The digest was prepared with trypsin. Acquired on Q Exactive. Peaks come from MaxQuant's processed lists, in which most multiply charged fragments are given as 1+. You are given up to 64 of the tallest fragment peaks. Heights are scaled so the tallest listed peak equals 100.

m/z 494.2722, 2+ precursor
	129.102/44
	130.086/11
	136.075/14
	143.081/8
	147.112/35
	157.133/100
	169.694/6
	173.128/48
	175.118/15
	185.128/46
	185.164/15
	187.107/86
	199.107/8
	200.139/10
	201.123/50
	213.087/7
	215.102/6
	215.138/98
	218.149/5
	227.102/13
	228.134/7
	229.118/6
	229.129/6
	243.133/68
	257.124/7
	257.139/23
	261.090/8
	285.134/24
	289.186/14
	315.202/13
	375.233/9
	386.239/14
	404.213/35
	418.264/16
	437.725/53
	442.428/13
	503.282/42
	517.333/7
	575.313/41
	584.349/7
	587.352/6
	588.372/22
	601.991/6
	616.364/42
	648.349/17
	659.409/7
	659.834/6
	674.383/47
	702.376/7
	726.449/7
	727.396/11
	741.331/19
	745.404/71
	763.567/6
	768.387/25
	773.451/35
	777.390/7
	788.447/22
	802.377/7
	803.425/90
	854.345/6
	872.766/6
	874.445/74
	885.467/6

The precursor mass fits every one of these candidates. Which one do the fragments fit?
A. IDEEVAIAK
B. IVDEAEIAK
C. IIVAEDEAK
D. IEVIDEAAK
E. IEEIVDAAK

Answer: E, IEEIVDAAK. Totals of matched b and y ions: 5 for A, 4 for B, 4 for C, 7 for D and 10 for E.

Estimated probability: 99%
What each peak is: 147.112 y1, 218.149 y2, 289.186 y3, 404.213 y4, 503.282 y5, 616.364 y6, 745.404 y7, 874.445 y8, 437.725 y8²⁺, 243.133 b2, 129.102 y1-H2O, 130.086 y1-NH3, 200.139 y2-H2O, 201.123 y2-NH3, 727.396 y7-H2O, 215.138 a2